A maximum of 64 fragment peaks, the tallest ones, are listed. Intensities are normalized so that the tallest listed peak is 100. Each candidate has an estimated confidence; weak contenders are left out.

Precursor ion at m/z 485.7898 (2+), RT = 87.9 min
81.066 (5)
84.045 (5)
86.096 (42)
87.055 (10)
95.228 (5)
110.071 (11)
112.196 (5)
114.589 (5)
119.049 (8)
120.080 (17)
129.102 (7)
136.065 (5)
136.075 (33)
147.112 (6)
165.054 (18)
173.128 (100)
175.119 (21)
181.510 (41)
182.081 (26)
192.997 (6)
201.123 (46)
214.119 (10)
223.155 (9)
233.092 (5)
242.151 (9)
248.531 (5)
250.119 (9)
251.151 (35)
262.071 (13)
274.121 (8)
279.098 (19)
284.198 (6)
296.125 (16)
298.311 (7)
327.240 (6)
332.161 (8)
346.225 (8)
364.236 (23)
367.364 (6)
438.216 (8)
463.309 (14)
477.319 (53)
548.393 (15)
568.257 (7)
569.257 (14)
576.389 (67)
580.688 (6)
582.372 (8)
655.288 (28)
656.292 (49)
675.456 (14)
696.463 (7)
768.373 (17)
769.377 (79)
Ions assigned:
| m/z | ion |
|---|---|
| 182.081 | y1 |
| 296.125 | y2 |
| 251.151 | b2 |
| 364.236 | b3 |
| 477.319 | b4 |
| 576.389 | b5 |
| 675.456 | b6 |
| 279.098 | y2-NH3 |
| 346.225 | b3-H2O |
| 223.155 | a2 |
| 548.393 | a5 |
| 86.096 | imm L/I |
| 87.055 | imm N |
| 110.071 | imm H |
| 136.075 | imm Y |
Hits:
1) HLILVVNY | confident, 99%
Error: +0.3 ppm
Backbone bonds with an ion: 6 of 7
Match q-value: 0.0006
Organism: Homo sapiens
Measured neutral mass: 969.565 Da
Stretches of unproven order: H1-L2

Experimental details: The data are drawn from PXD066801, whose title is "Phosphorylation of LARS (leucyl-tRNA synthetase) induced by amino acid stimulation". The sample was obtained from Homo sapiens. Sample conditions: strain: HEK293T; material: cells; genotype: overexpression of FLAG-tagged LARS; extract: anti-FLAG affinity purification, in-gel digest of LARS band. Enzyme: trypsin. Instrument = Orbitrap Eclipse.